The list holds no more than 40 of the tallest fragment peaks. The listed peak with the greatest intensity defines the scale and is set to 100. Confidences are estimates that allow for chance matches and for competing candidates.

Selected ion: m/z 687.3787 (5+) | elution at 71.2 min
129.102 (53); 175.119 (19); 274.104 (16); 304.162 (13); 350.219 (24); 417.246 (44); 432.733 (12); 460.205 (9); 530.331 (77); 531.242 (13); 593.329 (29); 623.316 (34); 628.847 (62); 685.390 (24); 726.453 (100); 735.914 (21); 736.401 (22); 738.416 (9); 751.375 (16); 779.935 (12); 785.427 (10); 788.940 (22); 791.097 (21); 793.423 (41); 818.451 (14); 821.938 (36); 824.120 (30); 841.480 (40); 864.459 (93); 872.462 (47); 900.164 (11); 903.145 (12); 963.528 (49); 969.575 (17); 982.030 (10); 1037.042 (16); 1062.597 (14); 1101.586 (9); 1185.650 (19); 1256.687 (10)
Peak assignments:
  175.119 y1
  274.104 int SGE
  304.162 y2
  350.219 b3
  417.246 y3
  432.733 b9 2+
  460.205 int SEKD
  530.331 y4
  593.329 y10 2+
  623.316 b6
  628.847 y11 2+
  685.390 y12 2+
  726.453 y6
  735.914 y13 2+
  736.401 b7
  738.416 b15 2+
  779.935 b16-H2O 2+
  788.940 b16 2+
  791.097 y22 3+
  793.423 b8
  821.938 y15 2+
  824.120 y23 3+
  841.480 y7
  864.459 b9
  872.462 y16 2+
  903.145 b27 3+
  963.528 b10
  969.575 y8
  982.030 b20 2+
  1037.042 y19 2+
  1062.597 b11
  1185.650 y10
  1256.687 y11
Possible sequences:
1. VLHSGEIGAVVGLKDTLTGDTLASEKDPVILER, probability 99%
Modified residues: none
Precursor error: +1.7 ppm
Matched intensity: 89%
Backbone bonds with an ion: 23 of 32
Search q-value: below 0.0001
From protein: Elongation factor G (fusA, A0AA86AJA1)
Protein positions: 368-400
Taxon: Sulfurospirillum multivorans
Measured neutral mass: 3431.857 Da
Stretches of unproven order: V1-H3, S4-E6, G12-K14, G19-D20, S24-E25, P28-V29

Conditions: Organisms in this study: Sulfurospirillum multivorans and Sulfurospirillum cavolei NBRC 109482. Recorded for this sample: material: cells; extract: crude extract, short SDS gel cleanup. For digestion, trypsin was used. Data were collected with HCD fragmentation on Orbitrap Fusion.